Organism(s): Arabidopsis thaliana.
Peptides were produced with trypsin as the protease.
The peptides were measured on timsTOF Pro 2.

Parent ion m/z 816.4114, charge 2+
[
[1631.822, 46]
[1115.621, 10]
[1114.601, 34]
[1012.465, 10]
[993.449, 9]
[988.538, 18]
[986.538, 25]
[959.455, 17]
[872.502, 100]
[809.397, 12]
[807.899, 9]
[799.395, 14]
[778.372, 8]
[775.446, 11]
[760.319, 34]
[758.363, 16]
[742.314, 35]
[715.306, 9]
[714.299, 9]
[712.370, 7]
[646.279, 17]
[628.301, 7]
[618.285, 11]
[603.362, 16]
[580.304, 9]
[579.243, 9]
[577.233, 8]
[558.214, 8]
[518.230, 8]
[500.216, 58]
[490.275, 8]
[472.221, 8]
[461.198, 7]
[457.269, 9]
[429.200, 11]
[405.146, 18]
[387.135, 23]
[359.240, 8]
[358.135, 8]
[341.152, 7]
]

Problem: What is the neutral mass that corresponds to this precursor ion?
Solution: A neutral mass of 1630.808 Da follows from (m/z − 1.00728) × 2.

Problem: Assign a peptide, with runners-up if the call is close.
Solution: EM(ox)QIQNPTAIMIAR, confident, 99%

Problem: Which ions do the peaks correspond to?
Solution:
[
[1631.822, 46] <p>
[1115.621, 10] <unassigned>
[1114.601, 34] <y10>
[1012.465, 10] <unassigned>
[993.449, 9] <unassigned>
[988.538, 18] <unassigned>
[986.538, 25] <y9>
[959.455, 17] <unassigned>
[872.502, 100] <y8>
[809.397, 12] <unassigned>
[807.899, 9] <p-17^2>
[799.395, 14] <unassigned>
[778.372, 8] <unassigned>
[775.446, 11] <y7>
[760.319, 34] <b6>
[758.363, 16] <unassigned>
[742.314, 35] <b6-18>
[715.306, 9] <unassigned>
[714.299, 9] <unassigned>
[712.370, 7] <unassigned>
[646.279, 17] <b5>
[628.301, 7] <unassigned>
[618.285, 11] <a5>
[603.362, 16] <y5>
[580.304, 9] <unassigned>
[579.243, 9] <unassigned>
[577.233, 8] <unassigned>
[558.214, 8] <unassigned>
[518.230, 8] <b4>
[500.216, 58] <b4-18>
[490.275, 8] <y4>
[472.221, 8] <unassigned>
[461.198, 7] <unassigned>
[457.269, 9] <unassigned>
[429.200, 11] <unassigned>
[405.146, 18] <b3>
[387.135, 23] <b3-18>
[359.240, 8] <y3>
[358.135, 8] <unassigned>
[341.152, 7] <unassigned>
]

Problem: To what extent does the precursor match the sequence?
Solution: By calculation the m/z is 816.4158, which means an error of -5.4 ppm.

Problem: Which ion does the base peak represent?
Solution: m/z 872.502 is due to y8, that is, the last 8 residues (PTAIMIAR), charge 1+.